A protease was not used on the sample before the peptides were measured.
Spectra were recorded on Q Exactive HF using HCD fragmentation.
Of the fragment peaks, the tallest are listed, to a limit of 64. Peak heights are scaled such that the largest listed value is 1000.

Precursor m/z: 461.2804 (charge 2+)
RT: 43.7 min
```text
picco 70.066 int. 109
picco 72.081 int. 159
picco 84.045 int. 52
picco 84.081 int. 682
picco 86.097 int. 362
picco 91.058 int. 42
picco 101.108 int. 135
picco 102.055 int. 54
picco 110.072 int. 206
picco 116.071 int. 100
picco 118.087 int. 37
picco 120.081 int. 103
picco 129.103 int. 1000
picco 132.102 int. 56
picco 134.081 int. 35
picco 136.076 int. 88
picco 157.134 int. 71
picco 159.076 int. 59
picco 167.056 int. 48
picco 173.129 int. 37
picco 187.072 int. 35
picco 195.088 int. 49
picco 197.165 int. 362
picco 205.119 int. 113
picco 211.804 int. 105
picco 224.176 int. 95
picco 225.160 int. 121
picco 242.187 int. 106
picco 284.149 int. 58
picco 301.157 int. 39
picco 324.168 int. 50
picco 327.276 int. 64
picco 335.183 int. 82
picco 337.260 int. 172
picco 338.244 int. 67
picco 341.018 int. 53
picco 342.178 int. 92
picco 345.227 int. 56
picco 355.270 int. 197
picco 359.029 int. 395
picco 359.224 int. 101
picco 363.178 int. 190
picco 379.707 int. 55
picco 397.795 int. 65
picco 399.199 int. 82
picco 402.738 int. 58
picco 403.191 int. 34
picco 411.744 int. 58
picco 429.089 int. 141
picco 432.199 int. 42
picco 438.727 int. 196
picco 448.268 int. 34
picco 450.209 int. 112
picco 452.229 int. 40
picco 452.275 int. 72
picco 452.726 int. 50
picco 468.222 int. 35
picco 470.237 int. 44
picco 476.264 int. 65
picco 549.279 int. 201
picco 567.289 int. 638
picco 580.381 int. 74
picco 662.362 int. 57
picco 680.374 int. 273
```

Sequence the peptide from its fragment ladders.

The precursor at m/z 461.2804, charge 2+, has a neutral mass of 920.546 Da.

y ions: C-terminus first, starting mass water plus a proton (19.018):
y1 118.087: +99.069 = V
y2 205.119: +87.032 = S
y3 342.178: +137.059 = H
y4 399.199: +57.021 = G
y5 470.237: +71.038 = A
y6 567.289: +97.052 = P
y7 680.374: +113.085 = L/I
Last y -> MH+ (whole peptide): 241.18 = a gap, perhaps K + L/I

b-ion ladder, read starting at the N-terminus, from a single proton (1.007):
b2 242.187: +241.180 = a gap, perhaps K + L/I
b3 355.270: +113.083 = L/I
b? 580.381: +225.111 = a gap, perhaps P + Q
MH+ less water exceeds the last b ion by 323.16, corresponding to a stretch of undetermined residues

Putting the steps together: (241.180 Da)LPAGHSV. This is not a full sequence. Mass does not tell L from I, so L stands for either.

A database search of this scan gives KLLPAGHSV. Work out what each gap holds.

Gap 241.180 -> KL (241.179)
Whole peptide: calculated 920.544 Da, measured 920.546.

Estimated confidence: firm, 99%
Fragment ions: {"118.087": "y1", "205.119": "y2", "342.178": "y3", "399.199": "y4", "470.237": "y5", "567.289": "y6", "284.149": "y6²⁺", "680.374": "y7", "242.187": "b2", "355.270": "b3", "580.381": "b6", "359.224": "b7²⁺", "402.738": "b8²⁺", "324.168": "y3-H2O", "452.229": "y5-H2O", "549.279": "y6-H2O", "662.362": "y7-H2O", "224.176": "b2-H2O", "225.160": "b2-NH3", "337.260": "b3-H2O", "338.244": "b3-NH3", "101.108": "a1", "327.276": "a3", "452.275": "precursor-H2O²⁺", "195.088": "int(GH)", "363.178": "int(PAGH)", "450.209": "int(PAGHS)", "70.066": "imm P", "72.081": "imm V", "84.081": "imm K-NH3", "86.097": "imm L/I", "110.072": "imm H"}